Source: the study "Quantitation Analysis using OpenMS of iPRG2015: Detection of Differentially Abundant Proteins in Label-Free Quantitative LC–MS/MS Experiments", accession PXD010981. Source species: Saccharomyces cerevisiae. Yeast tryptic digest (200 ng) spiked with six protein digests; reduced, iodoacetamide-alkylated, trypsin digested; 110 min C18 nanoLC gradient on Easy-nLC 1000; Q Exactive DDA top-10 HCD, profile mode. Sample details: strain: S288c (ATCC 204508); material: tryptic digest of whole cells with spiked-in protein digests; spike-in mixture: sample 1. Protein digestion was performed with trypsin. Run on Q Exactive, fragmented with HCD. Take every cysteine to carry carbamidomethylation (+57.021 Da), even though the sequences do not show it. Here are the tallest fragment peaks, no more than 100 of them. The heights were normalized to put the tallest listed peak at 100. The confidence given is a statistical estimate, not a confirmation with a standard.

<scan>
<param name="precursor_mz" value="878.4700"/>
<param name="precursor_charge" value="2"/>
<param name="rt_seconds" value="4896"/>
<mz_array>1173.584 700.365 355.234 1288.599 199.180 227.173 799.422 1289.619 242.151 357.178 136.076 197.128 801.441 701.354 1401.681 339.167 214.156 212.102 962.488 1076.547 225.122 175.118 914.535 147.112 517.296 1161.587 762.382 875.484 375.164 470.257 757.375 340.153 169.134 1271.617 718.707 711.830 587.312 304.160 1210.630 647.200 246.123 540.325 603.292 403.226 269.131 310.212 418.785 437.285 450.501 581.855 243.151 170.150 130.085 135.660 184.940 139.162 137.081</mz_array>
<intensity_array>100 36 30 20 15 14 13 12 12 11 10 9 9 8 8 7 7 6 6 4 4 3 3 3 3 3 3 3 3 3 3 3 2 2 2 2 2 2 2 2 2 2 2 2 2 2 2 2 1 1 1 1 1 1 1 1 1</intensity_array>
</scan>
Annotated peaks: {"Imm-Y": 136.076, "Imm-Y M+1": 137.081, "VP-28 internal": 169.134, "y1": 175.118, "VP internal": 197.128, "a2": 199.180, "PN internal": 212.102, "LQ-28 internal": 214.156, "b2": 227.173, "LQ internal": 242.151, "y2": 304.160, "b3": 355.234, "QID internal": 357.178, "PNY internal": 375.164, "y3": 403.226, "LQID internal": 470.257, "y6": 700.365, "y12^2": 701.354, "y7": 799.422, "y8": 962.488, "y9": 1076.547, "y10": 1173.584, "y11": 1288.599, "y12": 1401.681}
Proposed peptide: ILQIDPNYVPEAVER - 99%
Formula: C79H126N20O25
Theoretical neutral mass: 1754.9203 Da
Share of listed intensity explained: 78%
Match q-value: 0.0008
Protein: Bifunctional purine biosynthesis protein ADE17 (ADE17, P38009)
Protein positions: 363-377
Observed mass: 1754.925 Da
Residues whose order the peaks leave open: P10-A12